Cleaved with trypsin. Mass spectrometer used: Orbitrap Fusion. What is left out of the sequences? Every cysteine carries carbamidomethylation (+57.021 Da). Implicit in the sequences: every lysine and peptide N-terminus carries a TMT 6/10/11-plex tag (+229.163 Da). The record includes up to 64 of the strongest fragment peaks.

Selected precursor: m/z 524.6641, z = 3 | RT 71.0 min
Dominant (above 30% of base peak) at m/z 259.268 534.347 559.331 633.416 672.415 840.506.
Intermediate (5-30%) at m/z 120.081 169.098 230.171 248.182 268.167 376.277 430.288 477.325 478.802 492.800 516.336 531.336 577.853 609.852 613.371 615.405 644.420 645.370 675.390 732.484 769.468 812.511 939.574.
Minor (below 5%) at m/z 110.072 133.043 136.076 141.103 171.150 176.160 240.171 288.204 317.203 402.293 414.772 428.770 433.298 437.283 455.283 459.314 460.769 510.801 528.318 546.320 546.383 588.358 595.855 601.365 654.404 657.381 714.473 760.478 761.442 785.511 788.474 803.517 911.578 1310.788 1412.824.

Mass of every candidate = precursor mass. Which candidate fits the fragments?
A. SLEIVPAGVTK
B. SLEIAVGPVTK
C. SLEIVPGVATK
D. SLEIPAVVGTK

(D)
b and y ions that find a matching peak: 8 for A, 6 for B, 6 for C and 13 for D.

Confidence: 99%
Fragment annotation: 672.415 is b4, 559.331 is b3, 840.506 is b6, 534.347 is y3, 633.416 is y4, 516.336 is y3-H2O, 376.277 is y1, 769.468 is b5, 230.171 is whole tag, 477.325 is y2, 615.405 is y4-H2O, 939.574 is b7, 169.098 is int. PA, 644.420 is a4, 812.511 is a6, 531.336 is a3, 430.288 is b2, 268.167 is int. PAV, 732.484 is y5, 141.103 is int. PA-CO, 911.578 is a7, 317.203 is b1, 803.517 is y6, 714.473 is y5-H2O, 654.404 is b4-H2O, 459.314 is y2-H2O, 402.293 is a2, 785.511 is y6-H2O